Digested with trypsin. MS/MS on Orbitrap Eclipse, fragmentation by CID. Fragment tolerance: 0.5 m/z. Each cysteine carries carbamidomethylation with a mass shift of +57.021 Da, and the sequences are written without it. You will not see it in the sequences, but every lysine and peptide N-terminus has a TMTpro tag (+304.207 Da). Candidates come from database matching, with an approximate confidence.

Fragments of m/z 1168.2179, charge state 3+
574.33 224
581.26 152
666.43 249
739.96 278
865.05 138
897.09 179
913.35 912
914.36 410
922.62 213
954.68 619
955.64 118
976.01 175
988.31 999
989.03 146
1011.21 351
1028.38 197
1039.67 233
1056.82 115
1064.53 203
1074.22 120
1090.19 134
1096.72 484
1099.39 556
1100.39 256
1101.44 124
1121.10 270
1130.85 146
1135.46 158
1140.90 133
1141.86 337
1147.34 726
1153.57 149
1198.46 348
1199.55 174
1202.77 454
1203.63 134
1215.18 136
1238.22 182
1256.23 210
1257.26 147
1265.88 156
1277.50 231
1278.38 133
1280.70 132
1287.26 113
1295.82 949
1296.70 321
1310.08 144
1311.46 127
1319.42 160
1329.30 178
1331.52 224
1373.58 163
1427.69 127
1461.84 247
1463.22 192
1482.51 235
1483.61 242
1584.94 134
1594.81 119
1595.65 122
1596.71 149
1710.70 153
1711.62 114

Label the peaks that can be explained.
b(20)^2+ or y(22)^2+ = 1295.82, y(7) or b(5) = 913.35, b(7) = 1147.34, b(13)^2+ = 954.68, y(9) = 1099.39, b(16)^2+ = 1096.72, b(18)^2+ = 1202.77, b(14)^2+ = 1011.21, y(10) = 1198.46, b(10)^2+ = 739.96, y(9) isotope = 1100.39, b(9)^2+ = 666.43, b(23)^2+ = 1461.84, y(13) isotope = 1483.61, y(13) = 1482.51, b(15)^2+ = 1039.67, b(7)^2+ = 574.33, b(9) = 1331.52, y(8) = 1028.38, b(19)^2+ or y(21)-H2O^2+ = 1238.22, b(12)^2+ = 897.09, y(10) isotope = 1199.55, y(15) = 1710.70, y(4) = 581.26, b(25)^2+ = 1584.94, y(11) = 1311.46, y(15) isotope = 1711.62

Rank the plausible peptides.
GM(ox)EQFPHLAFWQDLGNLVADGCDFVCR [firm]

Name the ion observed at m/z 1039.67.
Peak at m/z 1039.67, assigned b(15)^2+: the first 15 residues (GMEQFPHLAFWQDLG), charge 2+.

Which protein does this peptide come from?
Cation-dependent mannose-6-phosphate receptor (M6PR, P20645), residues 219 to 245.

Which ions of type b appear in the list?
b7, b9, b10, b12, b13, b14, b15, b16, b18, b23 and b25.

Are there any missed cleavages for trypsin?
There are none.